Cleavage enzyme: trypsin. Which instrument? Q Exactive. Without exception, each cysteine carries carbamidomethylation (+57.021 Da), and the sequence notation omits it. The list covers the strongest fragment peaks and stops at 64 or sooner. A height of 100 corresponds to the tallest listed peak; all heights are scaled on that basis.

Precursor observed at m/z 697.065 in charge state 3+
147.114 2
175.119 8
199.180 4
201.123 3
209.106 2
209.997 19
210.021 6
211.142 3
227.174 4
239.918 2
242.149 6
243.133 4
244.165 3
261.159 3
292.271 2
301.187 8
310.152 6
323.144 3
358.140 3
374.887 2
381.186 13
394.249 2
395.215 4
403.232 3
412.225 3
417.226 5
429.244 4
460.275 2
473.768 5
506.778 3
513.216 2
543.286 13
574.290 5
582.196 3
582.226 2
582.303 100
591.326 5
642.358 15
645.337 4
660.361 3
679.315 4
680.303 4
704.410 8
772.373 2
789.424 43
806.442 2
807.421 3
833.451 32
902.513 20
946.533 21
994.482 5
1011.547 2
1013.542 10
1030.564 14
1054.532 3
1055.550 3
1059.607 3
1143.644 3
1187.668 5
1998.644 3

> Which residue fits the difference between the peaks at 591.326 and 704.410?
The gap comes to 113.084. The residue that fits is leucine or isoleucine (L/I), residue mass 113.084.

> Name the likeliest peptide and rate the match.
{"TAHAPLIELLQIFVNQGPK": "very high, 99%"}

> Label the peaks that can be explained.
- 789.424: y7
- 833.451: b8
- 946.533: b9
- 902.513: y8
- 642.358: y6
- 1030.564: y9
- 381.186: b4
- 543.286: y5
- 1013.542: y9-17
- 704.410: b7
- 301.187: y3
- 310.152: b3
- 242.149: int. LQ
- 473.768: b9(2+)
- 417.226: b8(2+)
- 591.326: b6
- 1187.668: b11
- 395.215: y7(2+)
- 227.174: int. LI
- 429.244: y4
- 243.133: int. IE
- 199.180: int. LI-28
- 244.165: y2
- 261.159: int. IF
- 211.142: int. PL
- 1059.607: b10
- 1143.644: y10
- 412.225: y4-17
- 147.114: y1

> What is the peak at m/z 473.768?
That peak, m/z 473.768, is b9(2+): the first 9 residues (TAHAPLIEL), charge 2+.